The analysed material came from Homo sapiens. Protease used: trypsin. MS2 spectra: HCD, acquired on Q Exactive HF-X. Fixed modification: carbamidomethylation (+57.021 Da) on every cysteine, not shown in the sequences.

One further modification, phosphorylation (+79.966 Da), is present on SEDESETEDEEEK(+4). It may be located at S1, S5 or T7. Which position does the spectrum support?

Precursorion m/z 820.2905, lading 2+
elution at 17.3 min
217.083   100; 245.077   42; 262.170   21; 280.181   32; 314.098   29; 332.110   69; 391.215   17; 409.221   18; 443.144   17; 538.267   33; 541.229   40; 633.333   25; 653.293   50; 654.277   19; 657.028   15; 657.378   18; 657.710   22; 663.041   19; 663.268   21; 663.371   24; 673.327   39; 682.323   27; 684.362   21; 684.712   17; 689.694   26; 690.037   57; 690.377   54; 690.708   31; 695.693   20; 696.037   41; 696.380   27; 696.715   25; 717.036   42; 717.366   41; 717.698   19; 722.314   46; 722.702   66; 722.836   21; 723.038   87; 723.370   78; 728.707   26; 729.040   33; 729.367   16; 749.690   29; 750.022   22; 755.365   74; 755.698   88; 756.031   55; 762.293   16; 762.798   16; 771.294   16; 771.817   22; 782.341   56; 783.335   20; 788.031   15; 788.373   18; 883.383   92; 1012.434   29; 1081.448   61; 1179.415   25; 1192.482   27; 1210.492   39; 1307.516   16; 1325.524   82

A fit to y7 at 883.383 and y8 at 1012.434 is obtained with S5 and not with T7. Checked against b2 at 217.083, b3 at 332.110 and y9 at 1179.415: S5 fits, no fit for S1. Position of the modification: S5. Written out: SEDES(ph)ETEDEEEK(+4).

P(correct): 0.99
Matched peaks:
m/z 217.083: b2
m/z 883.383: y7
m/z 1325.524: y11-H3PO4
m/z 332.110: b3
m/z 1081.448: y9-H3PO4
m/z 782.341: y6
m/z 653.293: y5
m/z 541.229: y9-H3PO4^2
m/z 1210.492: y10-H3PO4
m/z 538.267: y4
m/z 280.181: y2
m/z 314.098: b3-H2O
m/z 1012.434: y8
m/z 1179.415: y9
m/z 663.268: y11-H3PO4^2
m/z 262.170: y2-H2O
m/z 409.221: y3
m/z 443.144: b4-H2O
m/z 391.215: y3-H2O
m/z 771.294: p-H3PO4^2